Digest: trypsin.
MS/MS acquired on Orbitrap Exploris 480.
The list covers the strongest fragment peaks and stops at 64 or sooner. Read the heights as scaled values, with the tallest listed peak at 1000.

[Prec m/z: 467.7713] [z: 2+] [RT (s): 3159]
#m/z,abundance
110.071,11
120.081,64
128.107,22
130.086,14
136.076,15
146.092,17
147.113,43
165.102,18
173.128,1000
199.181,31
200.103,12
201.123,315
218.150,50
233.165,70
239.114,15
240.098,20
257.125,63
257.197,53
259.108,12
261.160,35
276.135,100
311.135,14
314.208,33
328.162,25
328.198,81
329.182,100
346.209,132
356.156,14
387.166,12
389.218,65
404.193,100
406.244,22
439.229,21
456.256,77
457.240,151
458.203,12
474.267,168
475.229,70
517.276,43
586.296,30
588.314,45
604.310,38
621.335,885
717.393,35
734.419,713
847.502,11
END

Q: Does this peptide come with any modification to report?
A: The answer is no.

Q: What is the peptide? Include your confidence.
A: SLIFQQAK, high, 99%

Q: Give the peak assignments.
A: immonium F at 120.08, y1-NH3 at 130.09, y1 at 147.11, a2 at 173.13, QA internal at 200.10, b2 at 201.12, y2 at 218.15, IF-CO internal at 233.17, QQ internal at 257.13, IF internal at 261.16, FQ internal at 276.14, b3 at 314.21, QQA internal at 328.16, y3-H2O at 328.20, y3-NH3 at 329.18, y3 at 346.21, IFQ internal at 389.22, FQQ internal at 404.19, y4-H2O at 456.26, y4-NH3 at 457.24, y4 at 474.27, FQQA internal at 475.23, IFQQ internal at 517.28, y5-NH3 at 604.31, y5 at 621.34, b6 at 717.39, y6 at 734.42, y7 at 847.50

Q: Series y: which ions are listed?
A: y1, y2, y3, y4, y5, y6 and y7.

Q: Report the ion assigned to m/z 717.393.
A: m/z: 717.393 | Ion: b6 | Description: the first 6 residues (SLIFQQ), charge 1+

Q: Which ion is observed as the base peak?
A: The annotation at m/z 173.128 is a2, which stands for the first 2 residues (SL), charge 1+, minus CO.